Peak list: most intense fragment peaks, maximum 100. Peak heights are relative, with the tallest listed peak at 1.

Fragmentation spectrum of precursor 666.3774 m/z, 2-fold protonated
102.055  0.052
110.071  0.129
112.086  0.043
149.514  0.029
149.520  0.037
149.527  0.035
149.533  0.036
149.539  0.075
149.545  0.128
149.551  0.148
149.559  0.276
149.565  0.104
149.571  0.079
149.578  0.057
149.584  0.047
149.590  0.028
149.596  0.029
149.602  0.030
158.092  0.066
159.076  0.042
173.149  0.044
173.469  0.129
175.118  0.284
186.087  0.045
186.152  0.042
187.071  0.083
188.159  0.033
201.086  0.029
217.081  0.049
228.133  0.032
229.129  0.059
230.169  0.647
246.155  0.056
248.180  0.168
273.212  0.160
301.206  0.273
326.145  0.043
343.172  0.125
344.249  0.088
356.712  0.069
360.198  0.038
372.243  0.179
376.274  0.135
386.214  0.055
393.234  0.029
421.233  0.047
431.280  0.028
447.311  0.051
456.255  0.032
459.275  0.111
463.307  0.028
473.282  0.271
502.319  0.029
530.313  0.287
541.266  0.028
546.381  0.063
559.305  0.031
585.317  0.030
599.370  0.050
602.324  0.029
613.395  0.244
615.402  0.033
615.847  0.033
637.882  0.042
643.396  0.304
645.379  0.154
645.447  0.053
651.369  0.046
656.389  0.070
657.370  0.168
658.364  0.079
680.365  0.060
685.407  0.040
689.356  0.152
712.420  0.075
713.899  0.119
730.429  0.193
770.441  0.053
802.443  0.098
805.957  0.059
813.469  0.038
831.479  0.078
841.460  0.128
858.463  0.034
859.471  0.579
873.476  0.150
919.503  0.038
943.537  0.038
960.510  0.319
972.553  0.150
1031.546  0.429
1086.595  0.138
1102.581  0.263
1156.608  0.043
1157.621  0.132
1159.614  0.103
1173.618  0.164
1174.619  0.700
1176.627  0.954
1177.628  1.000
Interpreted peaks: 175.118 y1 +R; 246.155 y2 +A; 360.198 y3 +N; 473.282 y4 +I; 602.324 y5 +E; 689.356 y6 +S; 802.443 y7 +I; 873.476 y8 +A; 960.510 y9 +S; 1031.546 y10 +A; 301.206 b1 +(tmt)-A; 372.243 b2 +A; 459.275 b3 +S; 530.313 b4 +A; 643.396 b5 +I; 730.429 b6 +S; 859.471 b7 +E; 972.553 b8 +I; 1086.595 b9 +N; 158.092 y1-NH3; 229.129 y2-NH3; 343.172 y3-NH3; 456.255 y4-NH3; 712.420 b6-H2O; 841.460 b7-H2O; 273.212 a1; 344.249 a2; 431.280 a3; 502.319 a4; 615.402 a5; 831.479 a7; 657.370 precursor-H2O++; 102.055 imm E; 112.086 imm R-NH3; 230.169 tag ion
Match: (tmt)-AASAISEINAR - confident
Calculated mass: 1330.7408 Da | Intensity explained: 45% | Backbone bonds with an ion: 10 of 10 | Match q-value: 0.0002 | Protein match: RNA helicase (CTHT_0009560, G0S0C8) | Position in protein: 1064-1074 | Observed mass: 1330.740 Da | Residues the ladder does not order: none

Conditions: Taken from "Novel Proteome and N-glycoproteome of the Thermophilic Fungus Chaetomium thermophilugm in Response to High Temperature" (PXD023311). The biological material was derived from Thermochaetoides thermophila. Recorded for this sample: strain: CGMCC 3.17990; material: mycelium; medium: CCM medium; time: 3 days growth; temperature: 30, 50 and 55 °C mixed in one TMT set; fraction: 3. Digestion was done with trypsin. Recorded with HCD fragmentation (instrument: Q Exactive Plus).